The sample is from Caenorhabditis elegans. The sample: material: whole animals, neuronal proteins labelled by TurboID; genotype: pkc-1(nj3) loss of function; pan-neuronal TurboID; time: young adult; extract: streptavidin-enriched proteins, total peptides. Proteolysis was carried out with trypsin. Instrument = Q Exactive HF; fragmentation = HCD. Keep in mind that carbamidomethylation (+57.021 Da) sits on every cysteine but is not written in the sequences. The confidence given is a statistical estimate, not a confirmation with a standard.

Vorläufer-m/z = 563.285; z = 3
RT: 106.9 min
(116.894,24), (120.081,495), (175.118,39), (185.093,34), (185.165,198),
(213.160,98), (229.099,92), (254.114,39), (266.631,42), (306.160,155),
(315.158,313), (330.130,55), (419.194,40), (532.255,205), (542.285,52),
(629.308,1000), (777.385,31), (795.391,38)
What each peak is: 629.308 y5, 120.081 imm(F), 315.158 y5^2, 532.255 y4, 185.165 a2, 306.160 y2, 213.160 b2, 330.130 internal EEA, 542.285 b5, 266.631 y4^2, 419.194 internal PSSF, 175.118 y1, 795.391 b8-H2O, 185.093 internal PS
Best hit: VIEEAPSSFVPPEMR (very likely, 90%)
Share of listed intensity explained: 94%
Bonds covered: 6 of 14
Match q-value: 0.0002
Species: Caenorhabditis elegans
Observed mass: 1686.833 Da
Order taken from the database: V1-I2, E3-A5, P6-V10, P12-E13